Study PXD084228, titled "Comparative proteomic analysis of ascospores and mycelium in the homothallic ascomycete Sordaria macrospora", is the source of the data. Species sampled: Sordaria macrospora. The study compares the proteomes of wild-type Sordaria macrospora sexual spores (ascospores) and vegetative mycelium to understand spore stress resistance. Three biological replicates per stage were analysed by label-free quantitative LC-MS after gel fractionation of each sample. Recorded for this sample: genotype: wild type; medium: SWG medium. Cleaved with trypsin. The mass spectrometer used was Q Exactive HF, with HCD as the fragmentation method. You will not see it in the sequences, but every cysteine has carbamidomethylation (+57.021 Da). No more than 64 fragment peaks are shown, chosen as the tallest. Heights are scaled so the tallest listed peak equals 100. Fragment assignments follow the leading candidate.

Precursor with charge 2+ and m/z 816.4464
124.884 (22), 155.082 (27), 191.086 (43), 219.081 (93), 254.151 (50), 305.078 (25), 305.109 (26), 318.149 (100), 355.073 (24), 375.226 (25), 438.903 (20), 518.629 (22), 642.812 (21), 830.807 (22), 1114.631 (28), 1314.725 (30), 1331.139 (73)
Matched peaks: 155.082 -> b2-CH4SO; 191.086 -> a2; 219.081 -> b2; 254.151 -> b3-CH4SO; 318.149 -> b3; 375.226 -> y3; 1114.631 -> y11; 1314.725 -> y13
Peptide candidates:
- M[Oxidation]AVAESLLNLGAADIK (good, 90%)
Modifications: oxidation on M1
Chemical formula: C70H122N18O24S
Precursor mass error: +11.2 ppm
Explained intensity: 61%
Source protein: Phosphoribosylformylglycinamidine synthase (SMACR_03769, A0A8S8ZIR4)
Location: 746-761
Neutral mass: 1630.878 Da
Order taken from the database: M1-A2, A4-E5, S6-A13, D14-K16